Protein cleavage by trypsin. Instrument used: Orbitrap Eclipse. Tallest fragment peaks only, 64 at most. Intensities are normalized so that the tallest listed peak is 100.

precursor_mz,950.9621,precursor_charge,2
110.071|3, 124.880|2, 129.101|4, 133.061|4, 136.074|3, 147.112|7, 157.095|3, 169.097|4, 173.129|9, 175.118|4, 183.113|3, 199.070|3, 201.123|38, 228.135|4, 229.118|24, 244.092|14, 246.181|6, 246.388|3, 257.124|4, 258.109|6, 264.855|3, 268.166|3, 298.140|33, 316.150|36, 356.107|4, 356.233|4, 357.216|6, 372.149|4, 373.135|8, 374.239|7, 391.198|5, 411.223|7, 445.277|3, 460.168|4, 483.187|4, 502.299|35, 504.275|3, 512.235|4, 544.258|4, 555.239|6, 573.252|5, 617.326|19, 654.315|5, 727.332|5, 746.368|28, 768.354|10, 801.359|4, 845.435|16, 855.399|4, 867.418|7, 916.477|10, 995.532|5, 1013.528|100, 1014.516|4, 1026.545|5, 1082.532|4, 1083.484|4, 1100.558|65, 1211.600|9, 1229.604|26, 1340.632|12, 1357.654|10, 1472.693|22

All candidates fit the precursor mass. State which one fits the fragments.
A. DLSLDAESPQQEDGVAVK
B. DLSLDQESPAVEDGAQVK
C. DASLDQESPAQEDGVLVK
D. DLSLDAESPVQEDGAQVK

The peptide is DLSLDQESPAVEDGAQVK (B). Matched fragment ions of the b and y series: 8 for A, 18 for B, 2 for C and 12 for D.

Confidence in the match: 99%
Ion assignments:
mz,ion
1013.528,y10
1100.558,y11
201.123,a2
316.150,b3
502.299,y5
298.140,b3-H2O
746.368,y7
1229.604,y12
229.118,b2
1472.693,y14
617.326,y6
845.435,y8
244.092,internal DQ
1340.632,y13-NH3
1357.654,y13
916.477,y9
1211.600,y12-H2O
373.135,internal DQE
411.223,b4-H2O
147.112,y1
374.239,y3
246.181,y2
357.216,y3-NH3
258.109,internal QE
654.315,b6-H2O
169.097,internal PA
544.258,b5
129.101,y1-H2O
257.124,internal GAQ
460.168,internal DQES
228.135,internal QV
512.235,internal PAVED
372.149,internal DGAQ
801.359,b7
445.277,y4
268.166,internal PAV